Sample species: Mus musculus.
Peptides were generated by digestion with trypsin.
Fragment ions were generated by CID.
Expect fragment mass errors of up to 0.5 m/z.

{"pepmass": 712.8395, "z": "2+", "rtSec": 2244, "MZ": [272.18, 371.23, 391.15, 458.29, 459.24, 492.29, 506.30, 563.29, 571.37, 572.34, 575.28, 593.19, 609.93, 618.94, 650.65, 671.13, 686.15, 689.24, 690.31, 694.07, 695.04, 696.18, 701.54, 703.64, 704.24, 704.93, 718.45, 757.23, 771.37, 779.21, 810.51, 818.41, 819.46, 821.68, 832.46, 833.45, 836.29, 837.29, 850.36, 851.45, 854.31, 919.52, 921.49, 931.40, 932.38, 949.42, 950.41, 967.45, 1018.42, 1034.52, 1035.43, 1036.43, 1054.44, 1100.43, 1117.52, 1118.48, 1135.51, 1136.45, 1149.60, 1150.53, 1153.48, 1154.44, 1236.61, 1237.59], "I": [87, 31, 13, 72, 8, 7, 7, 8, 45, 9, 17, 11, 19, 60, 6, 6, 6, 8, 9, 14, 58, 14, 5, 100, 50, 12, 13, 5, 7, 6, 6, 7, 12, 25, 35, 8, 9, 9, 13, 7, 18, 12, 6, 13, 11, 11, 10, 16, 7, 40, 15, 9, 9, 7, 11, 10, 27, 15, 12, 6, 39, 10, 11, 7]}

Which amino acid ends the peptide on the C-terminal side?
Arginine (R)

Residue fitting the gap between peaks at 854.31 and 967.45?
Delta = 113.14; match: leucine or isoleucine (L/I) (residue mass 113.08).

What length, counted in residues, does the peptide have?
It has 13 residues.

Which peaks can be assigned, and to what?
ion	m/z
y2 +PR	272.18
y3 +V	371.23
y4 +S	458.29
y5 +L	571.37
y6 +F	718.45
y7 +N	832.46
y8 +S	919.52
y9 +D	1034.52
y10 +D	1149.60
y11 +S	1236.61
y11 2+	618.94
b4	391.15
b5 +D	506.30
b6 +S	593.19
b8 +NF	854.31
b9 +L	967.45
b10 +S	1054.44
b11 +V	1153.48
y6-NH3	701.54
y11-H2O 2+	609.93
b7-H2O	689.24
b7-NH3	690.31
b8-H2O	836.29
b9-H2O	949.42
b11-H2O	1135.51
y10 2+ or b6-H2O	575.28
parent-H2O 2+	703.64
y4 iso1	459.24
y5 iso1	572.34
y7 iso1	833.45
y9 iso1	1035.43
y10 iso1	1150.53
b11 iso1	1154.44
y11 iso1	1237.59

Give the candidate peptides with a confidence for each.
{"STSDDSNFLSVPR": "99%"}

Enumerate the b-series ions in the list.
b4, b5, b6, b8, b9, b10 and b11.

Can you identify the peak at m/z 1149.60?
The ion observed at m/z 1149.60 is y10. It represents the last 10 residues (DDSNFLSVPR), charge 1+.

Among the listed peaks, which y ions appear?
y2, y3, y4, y5, y6, y7, y8, y9, y10 and y11.